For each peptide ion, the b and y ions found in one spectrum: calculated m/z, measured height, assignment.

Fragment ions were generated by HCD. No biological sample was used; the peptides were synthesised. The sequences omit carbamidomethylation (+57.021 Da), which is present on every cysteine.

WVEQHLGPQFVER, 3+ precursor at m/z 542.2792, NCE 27
* 175.1190/0.13 <y1>
* 275.6528/0.02 <y4 2+>
* 286.1550/0.18 <b2>
* 304.1616/0.05 <y2>
* 340.6612/0.02 <b5 2+>
* 388.2085/0.23 <y6 2+>
* 403.2299/0.10 <y3>
* 415.1976/0.02 <b3>
* 416.7192/0.08 <y7 2+>
* 473.2613/0.06 <y8 2+>
* 474.2403/0.03 <b8 2+>
* 541.7907/0.33 <y9 2+>
* 550.2984/0.25 <y4>
* 605.8200/0.09 <y10 2+>
* 661.3380/0.65 <b11 2+>
* 670.3413/1.00 <y11 2+>
* 678.3569/0.05 <y5>
* 680.3151/0.06 <b5>
* 719.8755/0.83 <y12 2+>
* 725.8593/0.02 <b12 2+>
* 775.4097/0.20 <y6>
* 793.3992/0.02 <b6>
* 832.4312/0.51 <y7>
* 850.4206/0.04 <b7>
* 945.5153/0.18 <y8>
* 1082.5741/0.06 <y9>

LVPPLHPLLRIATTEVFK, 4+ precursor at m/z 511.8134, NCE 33
* 147.1128/0.19 <y1>
* 213.1598/0.19 <b2>
* 294.1812/0.23 <y2>
* 393.2496/0.06 <y3>
* 463.2818/0.17 <y12 3+>
* 508.9681/0.16 <y13 3+>
* 522.2922/0.01 <y4>
* 546.6628/0.02 <y14 3+>
* 579.0137/0.38 <y15 3+>
* 589.3506/0.07 <y10 2+>
* 611.3646/1.00 <y16 3+>
* 623.3399/0.02 <y5>
* 645.8926/0.07 <y11 2+>
* 694.4190/0.51 <y12 2+>
* 724.3876/0.02 <y6>
* 762.9485/0.21 <y13 2+>
* 819.4905/0.08 <y14 2+>
* 868.0169/0.24 <y15 2+>
* 908.5088/0.01 <y8>
* 1387.8308/0.04 <y12>

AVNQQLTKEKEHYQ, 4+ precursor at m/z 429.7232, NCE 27
* 147.0764/0.42 <y1>
* 171.1128/0.48 <b2>
* 285.1557/0.04 <b3>
* 310.1397/0.34 <y2>
* 352.6718/0.04 <y5 2+>
* 392.5400/0.01 <y9 3+>
* 413.2143/0.05 <b4>
* 417.1931/0.05 <y6 2+>
* 435.2262/0.01 <y10 3+>
* 447.1987/0.08 <y3>
* 477.9124/0.08 <y11 3+>
* 481.2405/0.18 <y7 2+>
* 515.9267/1.00 <y12 3+>
* 531.7643/0.34 <y8 2+>
* 541.2729/0.06 <b5>
* 548.9495/0.24 <y13 3+>
* 576.2413/0.07 <y4>
* 588.3064/0.40 <y9 2+>
* 652.3357/0.48 <y10 2+>
* 654.3569/0.01 <b6>
* 704.3362/0.10 <y5>
* 716.3650/0.18 <y11 2+>
* 773.3864/0.18 <y12 2+>
* 833.3788/0.09 <y6>
* 961.4738/0.03 <y7>
* 1062.5215/0.04 <y8>

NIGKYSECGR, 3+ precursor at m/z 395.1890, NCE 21
* 175.1190/0.01 <y1>
* 196.5892/0.01 <y3 2+>
* 228.1343/0.07 <b2>
* 232.1404/0.04 <y2>
* 261.1105/0.01 <y4 2+>
* 304.6265/0.01 <y5 2+>
* 386.1581/0.01 <y6 2+>
* 392.1711/0.11 <y3>
* 450.2056/0.03 <y7 2+>
* 478.7164/1.00 <y8 2+>
* 521.2137/0.03 <y4>
* 535.2584/0.10 <y9 2+>
* 576.3140/0.01 <b5>
* 608.2457/0.08 <y5>
* 771.3090/0.14 <y6>

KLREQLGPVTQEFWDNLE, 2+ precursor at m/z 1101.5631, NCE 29
* 148.0604/0.02 <y1>
* 242.1863/0.01 <b2>
* 261.1445/0.10 <y2>
* 375.1874/0.07 <y3>
* 398.2874/0.09 <b3>
* 490.2144/0.05 <y4>
* 511.3113/0.02 <b9 2+>
* 527.3300/0.08 <b4>
* 561.8351/0.01 <b10 2+>
* 625.8644/0.06 <b11 2+>
* 655.3886/0.19 <b5>
* 676.2937/0.25 <y5>
* 690.3857/0.32 <b12 2+>
* 763.9199/0.34 <b13 2+>
* 768.4727/0.46 <b6>
* 823.3621/0.08 <y6>
* 825.4941/0.34 <b7>
* 856.9596/0.33 <b14 2+>
* 914.4730/1.00 <b15 2+>
* 922.5469/0.03 <b8>
* 952.4047/0.03 <y7>
* 971.4945/0.76 <b16 2+>
* 1021.6153/0.50 <b9>
* 1028.0365/0.90 <b17 2+>
* 1080.4633/0.04 <y8>
* 1122.6630/0.15 <b10>
* 1181.5110/0.04 <y9>
* 1250.7216/0.17 <b11>
* 1377.6321/0.02 <y11>
* 1379.7642/0.15 <b12>
* 1434.6536/0.03 <y12>
* 1526.8325/0.04 <b13>